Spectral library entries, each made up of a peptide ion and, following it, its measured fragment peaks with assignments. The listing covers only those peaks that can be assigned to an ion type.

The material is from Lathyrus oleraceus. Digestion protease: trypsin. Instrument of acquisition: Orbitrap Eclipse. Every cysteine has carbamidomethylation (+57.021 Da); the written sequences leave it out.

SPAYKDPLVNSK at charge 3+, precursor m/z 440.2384
129.102	99	y1-18
130.086	21	y1-17
136.075	100	imm Y
147.113	33	y1
157.097	41	a2
185.092	19	b2
234.145	26	y2
256.130	9	b3
326.171	11	int. DPL
329.200	24	y6^2+
331.161	10	y3-17
348.188	36	y3
407.192	11	int. YKD
411.228	22	y11^3+
447.256	61	y4
450.760	17	y8^2+
478.229	20	int. AYKD
560.340	20	y5
567.810	16	y10^2+
575.283	17	int. PAYKD
657.392	78	y6
662.313	12	b6
772.419	32	y7
900.511	16	y8
Estimated probability: 0.99

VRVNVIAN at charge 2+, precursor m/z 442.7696
86.096	81	imm L/I
87.055	17	imm N
133.060	87	y1
187.071	31	y2-17
204.098	32	y2
239.150	6	b2-17
256.176	4	b2
452.260	5	b4-17
469.288	28	b4
540.361	60	a5
551.332	5	b5-17
568.356	100	b5
653.445	48	a6
681.440	49	b6
724.482	37	a7
752.476	32	b7
Estimated probability: 0.99

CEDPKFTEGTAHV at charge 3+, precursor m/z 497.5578
110.071	33	imm H
120.081	100	imm F
133.043	13	a1
255.145	35	y2
262.086	24	a2
290.081	19	b2
326.183	6	y3
367.172	7	int. GTAH
373.224	10	int. PKF
387.097	10	b3-18
405.108	39	b3
484.251	21	y5
495.257	10	y9^2+
534.779	9	y10-18^2+
543.783	43	y10^2+
595.285	11	y6-18
613.293	17	y6
714.342	25	y7
843.398	6	y8-18
861.408	35	y8
Estimated probability: 0.99